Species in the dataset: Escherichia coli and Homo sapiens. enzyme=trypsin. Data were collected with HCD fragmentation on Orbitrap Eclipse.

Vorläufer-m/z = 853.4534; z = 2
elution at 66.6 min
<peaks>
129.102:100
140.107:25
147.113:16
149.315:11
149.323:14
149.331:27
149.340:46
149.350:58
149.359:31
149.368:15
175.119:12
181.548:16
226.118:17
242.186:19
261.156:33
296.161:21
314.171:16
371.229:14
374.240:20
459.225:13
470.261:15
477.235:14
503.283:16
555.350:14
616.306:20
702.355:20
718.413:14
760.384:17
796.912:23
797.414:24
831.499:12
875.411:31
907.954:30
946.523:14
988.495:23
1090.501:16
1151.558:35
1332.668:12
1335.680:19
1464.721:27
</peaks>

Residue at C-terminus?
The residue is lysine (K).

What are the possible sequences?
#1 IKEK(+56.03)YIDQEELNK | fairly high, 90%

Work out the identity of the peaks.
y1-H2O	129.102
y1	147.113
b2	242.186
y2	261.156
b3	371.229
y3	374.240
int EK(+56.03)Y-H2O	459.225
int EK(+56.03)Y	477.235
y4	503.283
b4	555.350
b5	718.413
y6	760.384
y12^2	796.912
y12^2 iso1	797.414
b6	831.499
y7	875.411
b7	946.523
y8	988.495
y9	1151.558
b10	1332.668
y10	1335.680
y11	1464.721

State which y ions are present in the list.
y1, y2, y3, y4, y6, y7, y8, y9, y10, y11 and y12.

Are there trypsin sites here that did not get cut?
1, on the C-terminal side of K2.

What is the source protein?
Heat shock protein HSP 90-alpha (HSP90AA1, P07900, Homo sapiens), residues 280 to 292; number of other genes with the same peptide: 2.